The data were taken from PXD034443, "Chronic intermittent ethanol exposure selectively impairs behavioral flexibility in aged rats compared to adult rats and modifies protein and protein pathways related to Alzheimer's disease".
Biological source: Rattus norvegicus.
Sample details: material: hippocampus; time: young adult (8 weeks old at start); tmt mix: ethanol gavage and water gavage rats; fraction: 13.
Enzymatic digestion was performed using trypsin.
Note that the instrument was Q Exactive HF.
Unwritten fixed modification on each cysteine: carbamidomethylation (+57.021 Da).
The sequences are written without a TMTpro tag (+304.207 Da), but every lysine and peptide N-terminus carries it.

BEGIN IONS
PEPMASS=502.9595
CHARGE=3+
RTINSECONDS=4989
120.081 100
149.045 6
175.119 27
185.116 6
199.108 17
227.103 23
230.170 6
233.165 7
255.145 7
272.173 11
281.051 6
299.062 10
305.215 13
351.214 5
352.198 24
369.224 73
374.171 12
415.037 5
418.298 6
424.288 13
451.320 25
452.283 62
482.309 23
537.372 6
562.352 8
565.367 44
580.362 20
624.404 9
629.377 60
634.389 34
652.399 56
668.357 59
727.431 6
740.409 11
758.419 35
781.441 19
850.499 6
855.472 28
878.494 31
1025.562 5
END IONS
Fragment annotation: 175.119: y1 | 272.173: y2 | 369.224: y3 | 185.116: y3++ | 482.309: y4 | 629.377: y5 | 758.419: y6 | 855.472: y7 | 452.283: b1 | 565.367: b2 | 652.399: b3 | 878.494: b5 | 1025.562: b6 | 255.145: y2-NH3 | 351.214: y3-H2O | 352.198: y3-NH3 | 740.409: y6-H2O | 634.389: b3-H2O | 424.288: a1 | 537.372: a2 | 624.404: a3 | 850.499: a5 | 199.108: PE-CO internal | 227.103: PE internal | 374.171: PEF internal | 120.081: imm(F) | 305.215: whole tag
Ranking:
1. FLSPEFIPPR - confident
Modifications: only the fixed ones
Elemental formula: C67[13C]7H112N14[15N]2O17
Calculated monoisotopic mass: 1505.8567 Da
Explained intensity: 80%
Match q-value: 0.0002
Protein: Large ribosomal subunit protein bL19m (Mrpl19, A6IAH2)
Residues: 75-84
Species: Rattus norvegicus
Precursor neutral mass: 1505.857 Da